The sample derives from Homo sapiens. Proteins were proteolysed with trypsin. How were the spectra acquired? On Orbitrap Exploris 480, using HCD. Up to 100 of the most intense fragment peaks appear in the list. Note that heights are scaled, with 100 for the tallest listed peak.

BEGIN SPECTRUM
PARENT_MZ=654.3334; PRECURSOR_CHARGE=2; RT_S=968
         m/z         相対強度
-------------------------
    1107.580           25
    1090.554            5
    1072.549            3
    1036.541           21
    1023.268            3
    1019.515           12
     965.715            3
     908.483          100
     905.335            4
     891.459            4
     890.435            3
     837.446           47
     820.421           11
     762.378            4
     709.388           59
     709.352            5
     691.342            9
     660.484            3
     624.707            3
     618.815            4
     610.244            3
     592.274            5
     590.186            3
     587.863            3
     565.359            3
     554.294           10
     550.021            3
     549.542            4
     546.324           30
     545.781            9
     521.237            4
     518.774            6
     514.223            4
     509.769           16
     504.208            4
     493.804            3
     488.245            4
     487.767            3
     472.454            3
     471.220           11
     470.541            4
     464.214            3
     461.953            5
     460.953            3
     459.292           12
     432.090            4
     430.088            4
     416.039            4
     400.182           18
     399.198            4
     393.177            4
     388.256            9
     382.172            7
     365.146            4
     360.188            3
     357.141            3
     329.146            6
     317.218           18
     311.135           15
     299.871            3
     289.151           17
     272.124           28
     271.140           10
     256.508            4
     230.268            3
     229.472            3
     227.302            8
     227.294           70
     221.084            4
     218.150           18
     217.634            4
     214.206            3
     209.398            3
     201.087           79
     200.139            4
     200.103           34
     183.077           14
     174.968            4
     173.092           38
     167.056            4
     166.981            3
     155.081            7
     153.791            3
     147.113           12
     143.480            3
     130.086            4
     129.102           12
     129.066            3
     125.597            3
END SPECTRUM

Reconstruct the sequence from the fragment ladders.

The neutral mass calculated from the precursor m/z 654.3334 and charge 2+ is 1306.652 Da.

y ions in order from the C-terminus, measured from water plus a proton (19.018):
y1 147.113: +128.095 = K
y2 218.150: +71.037 = A
y3 317.218: +99.068 = V
y4 388.256: +71.038 = A
y5 459.292: +71.036 = A
y6 546.324: +87.032 = S
y7 709.388: +163.064 = Y
y8 837.446: +128.058 = Q
y9 908.483: +71.037 = A
y10 1036.541: +128.058 = Q
y11 1107.580: +71.039 = A
From the end of the y ladder to the whole peptide (MH+): 200.08 = possibly A + E (order not shown)

Take a proton (1.007) as the start and read the b series from the N-terminus:
b2 201.087: +200.080 = possibly A + E (order not shown)
b3 272.124: +71.037 = A
b4 400.182: +128.058 = Q
b5 471.220: +71.038 = A

What the steps support is [200.080 Da]AQAQYSAAVAK; they leave the rest open.

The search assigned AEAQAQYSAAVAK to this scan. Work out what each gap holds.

The gap of 200.080 is AE, calculated 200.080.
Total: 1306.652 Da calculated, 1306.652 Da from the precursor.

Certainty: 0.99
Peak labels:
129.102	y(1)-H2O
130.086	y(1)-NH3
147.113	y(1)
173.092	a(2)
183.077	b(2)-H2O
200.103	int. AQ
200.139	y(2)-H2O
201.087	b(2)
218.150	y(2)
271.140	int. AQA
272.124	b(3)
311.135	int. EAQ-H2O
317.218	y(3)
329.146	int. EAQ
382.172	b(4)-H2O
388.256	y(4)
393.177	int. YSAA
399.198	int. AQAQ
400.182	b(4)
459.292	y(5)
471.220	b(5)
509.769	y(10)-H2O++
518.774	y(10)++
545.781	y(11)-NH3++
546.324	y(6)
554.294	y(11)++
618.815	y(12)++
709.388	y(7)
820.421	y(8)-NH3
837.446	y(8)
891.459	y(9)-NH3
908.483	y(9)
1019.515	y(10)-NH3
1036.541	y(10)
1090.554	y(11)-NH3
1107.580	y(11)